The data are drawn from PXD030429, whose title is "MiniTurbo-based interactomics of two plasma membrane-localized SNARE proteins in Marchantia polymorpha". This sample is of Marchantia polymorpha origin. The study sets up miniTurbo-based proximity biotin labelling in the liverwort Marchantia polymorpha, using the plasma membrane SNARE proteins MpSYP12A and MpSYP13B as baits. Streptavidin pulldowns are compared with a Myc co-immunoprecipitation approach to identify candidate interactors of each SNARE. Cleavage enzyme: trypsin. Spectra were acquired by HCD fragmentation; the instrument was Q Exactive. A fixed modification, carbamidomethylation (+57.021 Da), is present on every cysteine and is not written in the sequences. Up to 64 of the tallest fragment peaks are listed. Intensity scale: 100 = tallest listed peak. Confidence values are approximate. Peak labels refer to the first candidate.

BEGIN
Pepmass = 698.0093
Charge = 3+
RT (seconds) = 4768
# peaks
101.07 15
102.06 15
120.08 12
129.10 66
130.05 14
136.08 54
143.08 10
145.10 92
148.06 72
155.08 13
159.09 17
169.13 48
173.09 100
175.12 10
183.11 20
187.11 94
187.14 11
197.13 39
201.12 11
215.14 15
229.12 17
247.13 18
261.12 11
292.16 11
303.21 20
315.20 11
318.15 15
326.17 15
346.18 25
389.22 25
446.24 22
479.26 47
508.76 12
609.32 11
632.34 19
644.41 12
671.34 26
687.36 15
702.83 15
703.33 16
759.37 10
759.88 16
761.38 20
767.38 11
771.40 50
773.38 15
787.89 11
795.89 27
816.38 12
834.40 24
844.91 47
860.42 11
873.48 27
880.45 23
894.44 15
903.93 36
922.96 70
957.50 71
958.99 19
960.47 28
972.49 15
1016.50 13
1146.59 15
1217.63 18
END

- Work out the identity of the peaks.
  y1-18 (129.10); a2 (145.10); b2-18 (155.08); immonium W (159.09); b2 (173.09); y2 (303.21); y11^2 (609.32); y5 (644.41); y13^2 (687.36); y14^2 (767.38); y15^2 (795.89); y8 (873.48); y17^2 (903.93); y18^2 (960.47); y10 (1146.59); y11 (1217.63)

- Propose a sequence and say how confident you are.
  TALDTGCGVASWGGDLLDRK (secure)

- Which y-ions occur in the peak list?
  y2, y5, y8, y10, y11, y13, y14, y15, y17 and y18.